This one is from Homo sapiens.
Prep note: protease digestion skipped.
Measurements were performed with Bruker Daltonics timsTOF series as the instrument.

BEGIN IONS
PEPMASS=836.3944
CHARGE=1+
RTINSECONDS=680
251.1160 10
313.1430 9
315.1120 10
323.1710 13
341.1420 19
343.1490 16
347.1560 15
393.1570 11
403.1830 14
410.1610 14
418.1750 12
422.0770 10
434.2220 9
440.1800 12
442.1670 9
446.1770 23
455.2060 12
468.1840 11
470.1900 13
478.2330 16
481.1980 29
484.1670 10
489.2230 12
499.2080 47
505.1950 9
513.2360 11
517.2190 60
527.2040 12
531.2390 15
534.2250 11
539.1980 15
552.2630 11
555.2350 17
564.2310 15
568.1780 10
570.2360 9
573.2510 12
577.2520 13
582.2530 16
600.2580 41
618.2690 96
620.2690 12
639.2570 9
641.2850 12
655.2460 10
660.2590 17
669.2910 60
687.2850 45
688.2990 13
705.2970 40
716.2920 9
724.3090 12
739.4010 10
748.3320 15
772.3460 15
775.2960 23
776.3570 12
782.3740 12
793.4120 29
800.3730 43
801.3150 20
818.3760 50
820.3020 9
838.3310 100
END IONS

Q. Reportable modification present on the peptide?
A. Modifications to report: none.

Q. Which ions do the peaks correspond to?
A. y5 (478.2330), b5 (446.1770), b6 (517.2190), b7 (618.2690), b8 (705.2970), b4-H2O (341.1420), b6-H2O (499.2080), b7-H2O (600.2580), b8-H2O (687.2850), a6 (489.2230), p-H2O (818.3760), SSAT internal (347.1560), PSSSAT internal (531.2390), b8-H2O isotope (688.2990)

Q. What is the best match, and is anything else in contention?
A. SPSSSATSL
Confidence: 0.98
Runners-up: n/a

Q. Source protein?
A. ADP-ribosylation factor-binding protein GGA1 (GGA1, Q9UJY5), residues 467 to 475.